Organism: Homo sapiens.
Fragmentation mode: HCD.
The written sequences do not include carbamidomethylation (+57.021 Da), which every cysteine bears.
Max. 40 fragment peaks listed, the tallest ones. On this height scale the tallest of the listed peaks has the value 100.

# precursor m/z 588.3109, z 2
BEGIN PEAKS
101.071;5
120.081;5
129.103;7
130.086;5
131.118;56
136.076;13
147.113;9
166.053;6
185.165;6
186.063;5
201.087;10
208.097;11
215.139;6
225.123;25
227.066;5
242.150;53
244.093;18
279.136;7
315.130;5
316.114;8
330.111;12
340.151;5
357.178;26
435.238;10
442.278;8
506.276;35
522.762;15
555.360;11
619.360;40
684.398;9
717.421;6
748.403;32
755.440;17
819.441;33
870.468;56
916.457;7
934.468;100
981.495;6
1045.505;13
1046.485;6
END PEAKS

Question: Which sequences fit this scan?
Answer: LQDAEIARLM[Oxidation] [0.99]

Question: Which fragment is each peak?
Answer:
- imm(Q), 101.071
- y1+, 166.053
- internal AE, 201.087
- y2-CH4SO+, 215.139
- b2-NH3+, 225.123
- b2+, 242.150
- internal QD, 244.093
- y2+, 279.136
- internal QDA, 315.130
- internal DAE, 316.114
- b3-NH3+, 340.151
- b3+, 357.178
- y3+, 435.238
- y4-CH4SO+, 442.278
- y4+, 506.276
- y9-H2O++, 522.762
- y5-CH4SO+, 555.360
- y5+, 619.360
- y6+, 748.403
- y7-CH4SO+, 755.440
- y7+, 819.441
- y8-CH4SO+, 870.468
- y8-H2O+, 916.457
- y8+, 934.468
- y9-NH3+, 1045.505

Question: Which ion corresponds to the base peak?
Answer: You are looking at y8+ at m/z 934.468, which corresponds to the last 8 residues (DAEIARLM), charge 1+.

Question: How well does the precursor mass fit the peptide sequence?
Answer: Calc. m/z 588.3081, error +4.8 ppm.